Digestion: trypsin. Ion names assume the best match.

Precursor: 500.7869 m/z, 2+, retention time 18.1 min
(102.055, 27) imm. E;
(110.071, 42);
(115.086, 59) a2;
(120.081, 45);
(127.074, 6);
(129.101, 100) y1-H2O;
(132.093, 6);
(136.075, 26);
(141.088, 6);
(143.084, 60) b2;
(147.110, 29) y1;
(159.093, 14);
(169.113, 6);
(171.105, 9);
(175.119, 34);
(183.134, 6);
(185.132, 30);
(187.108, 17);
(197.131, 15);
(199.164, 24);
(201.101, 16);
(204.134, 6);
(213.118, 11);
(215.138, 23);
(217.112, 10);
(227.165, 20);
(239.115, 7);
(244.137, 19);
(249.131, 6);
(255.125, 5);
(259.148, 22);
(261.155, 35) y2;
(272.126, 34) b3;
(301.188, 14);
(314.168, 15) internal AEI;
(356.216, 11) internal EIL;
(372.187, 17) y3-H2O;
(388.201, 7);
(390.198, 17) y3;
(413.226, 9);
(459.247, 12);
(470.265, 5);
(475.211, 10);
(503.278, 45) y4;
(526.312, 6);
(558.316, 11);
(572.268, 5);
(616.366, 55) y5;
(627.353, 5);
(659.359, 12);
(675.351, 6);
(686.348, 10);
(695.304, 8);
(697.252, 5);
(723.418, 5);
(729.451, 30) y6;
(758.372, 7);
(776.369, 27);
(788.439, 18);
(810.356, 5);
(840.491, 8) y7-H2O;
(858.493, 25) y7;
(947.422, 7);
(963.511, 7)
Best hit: AAEILLENK
Confidence in the match: very strong
PTMs: none | Chemical formula: C44H77N11O15 | Calculated mass: 999.5601 Da | Mass error: -0.8 ppm | Share of listed intensity explained: 47% | Backbone bonds with an ion: 7 of 8 | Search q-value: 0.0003